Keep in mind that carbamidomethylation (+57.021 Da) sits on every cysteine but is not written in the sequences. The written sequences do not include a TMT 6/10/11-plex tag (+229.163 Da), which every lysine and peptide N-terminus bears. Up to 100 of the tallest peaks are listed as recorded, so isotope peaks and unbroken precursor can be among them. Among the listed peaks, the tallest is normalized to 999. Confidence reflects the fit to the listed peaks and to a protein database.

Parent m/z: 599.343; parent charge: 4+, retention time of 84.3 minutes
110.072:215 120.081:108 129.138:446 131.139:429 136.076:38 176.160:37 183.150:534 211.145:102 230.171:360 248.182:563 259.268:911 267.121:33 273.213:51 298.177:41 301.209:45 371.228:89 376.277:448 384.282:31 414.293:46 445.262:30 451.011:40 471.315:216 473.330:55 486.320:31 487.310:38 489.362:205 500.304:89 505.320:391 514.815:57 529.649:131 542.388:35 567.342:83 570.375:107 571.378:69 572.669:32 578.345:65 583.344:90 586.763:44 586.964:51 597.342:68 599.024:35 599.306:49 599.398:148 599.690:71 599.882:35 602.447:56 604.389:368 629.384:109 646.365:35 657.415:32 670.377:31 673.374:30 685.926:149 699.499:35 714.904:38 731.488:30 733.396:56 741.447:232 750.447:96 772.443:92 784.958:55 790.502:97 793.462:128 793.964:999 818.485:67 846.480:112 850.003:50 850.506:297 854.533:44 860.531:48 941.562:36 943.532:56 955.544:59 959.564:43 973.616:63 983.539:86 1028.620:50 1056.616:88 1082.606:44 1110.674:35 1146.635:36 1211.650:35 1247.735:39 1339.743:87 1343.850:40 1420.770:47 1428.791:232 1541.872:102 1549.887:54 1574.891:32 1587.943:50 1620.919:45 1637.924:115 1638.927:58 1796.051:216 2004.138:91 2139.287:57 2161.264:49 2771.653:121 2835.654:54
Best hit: AIGVSN[Deamidated]FQVHHLEELLK with an M+1 precursor [probable, 90%]
Elemental formula: C104[13C]8H179N25[15N]2O30
Intensity explained: 26%
Bonds covered: 13 of 16
From protein: Glyoxal reductase (yvgN, O32210)
Location: 137-153
Residues whose order the peaks leave open: V4-S5, F7-V9
Annotation: 110.072 (immonium H), 120.081 (immonium F), 129.138 (tag reporter), 131.139 (tag reporter), 230.171 (tag ion), 273.213 (a1), 301.209 (b1), 376.277 (y1), 414.293 (b2), 471.315 (b3), 487.310 (y6^2), 489.362 (y2), 602.447 (y3), 657.415 (b5), 673.374 (b16^3), 731.488 (y4), 772.443 (b6), 860.531 (y5), 973.616 (y6), 1110.674 (y7), 1146.635 (b9), 1247.735 (y8), 1420.770 (b11)

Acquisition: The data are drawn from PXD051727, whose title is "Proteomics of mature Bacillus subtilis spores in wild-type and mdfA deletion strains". The sample is from Bacillus subtilis PY79. Recorded for this sample: strain: PY79; material: mature spores; extract: high pH reversed-phase peptide fraction; fraction: 6. Cleavage enzyme: trypsin. The instrument used was Orbitrap Fusion.